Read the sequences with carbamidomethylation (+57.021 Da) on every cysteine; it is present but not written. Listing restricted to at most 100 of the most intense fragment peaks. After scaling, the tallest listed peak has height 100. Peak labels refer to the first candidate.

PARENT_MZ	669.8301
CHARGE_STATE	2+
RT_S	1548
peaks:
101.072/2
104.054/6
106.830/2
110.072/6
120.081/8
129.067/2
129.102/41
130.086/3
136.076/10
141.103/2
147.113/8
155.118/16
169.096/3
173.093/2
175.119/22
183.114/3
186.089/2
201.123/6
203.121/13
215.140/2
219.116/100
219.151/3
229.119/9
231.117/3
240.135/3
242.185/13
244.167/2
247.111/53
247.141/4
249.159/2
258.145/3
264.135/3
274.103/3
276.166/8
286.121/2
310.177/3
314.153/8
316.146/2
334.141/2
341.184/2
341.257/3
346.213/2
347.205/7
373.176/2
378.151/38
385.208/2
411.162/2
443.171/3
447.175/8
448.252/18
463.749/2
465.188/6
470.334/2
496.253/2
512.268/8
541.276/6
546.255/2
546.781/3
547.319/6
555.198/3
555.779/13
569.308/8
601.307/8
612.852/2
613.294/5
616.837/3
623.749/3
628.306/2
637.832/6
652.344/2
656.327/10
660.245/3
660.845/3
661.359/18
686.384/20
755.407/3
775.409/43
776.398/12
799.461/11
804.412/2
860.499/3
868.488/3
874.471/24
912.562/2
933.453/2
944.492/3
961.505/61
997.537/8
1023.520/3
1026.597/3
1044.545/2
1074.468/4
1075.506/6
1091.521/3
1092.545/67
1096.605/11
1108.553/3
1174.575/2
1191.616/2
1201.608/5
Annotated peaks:
175.119  y(1) +R
276.166  y(2) +T
347.205  y(3) +A
448.252  y(4) +T
547.319  y(5) +V
661.359  y(6) +N
775.409  y(7) +N
874.471  y(8) +V
961.505  y(9) +S
1092.545  y(10) +M
546.781  y(10)²⁺
1191.616  y(11) +V
247.111  b(2) +M(ox)V
378.151  b(3) +M
465.188  b(4) +S
183.114  b(2)-CH4SO
314.153  b(3)-CH4SO
447.175  b(4)-H2O
219.116  a(2)
637.832  prec-CH4SO²⁺
173.093  int(TA)
201.123  int(VT)
203.121  int(VM-CO)
231.117  int(VM)
104.054  Imm-M
Top candidate: M(ox)VMSVNNVTATR (near certain, 99%)
Modified residues: oxidation on M1 | Precursor error: +1.9 ppm | Bond coverage: 11 of 11

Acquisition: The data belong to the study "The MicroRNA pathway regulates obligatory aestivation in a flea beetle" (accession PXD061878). The sample was prepared from Psylliodes chrysocephalus. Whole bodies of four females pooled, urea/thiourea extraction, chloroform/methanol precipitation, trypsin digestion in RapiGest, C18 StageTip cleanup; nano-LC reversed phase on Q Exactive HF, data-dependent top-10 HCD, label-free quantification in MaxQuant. Conditions of this sample: material: whole body, adult females (pool of 4). enzyme=trypsin. Fragmentation type: HCD.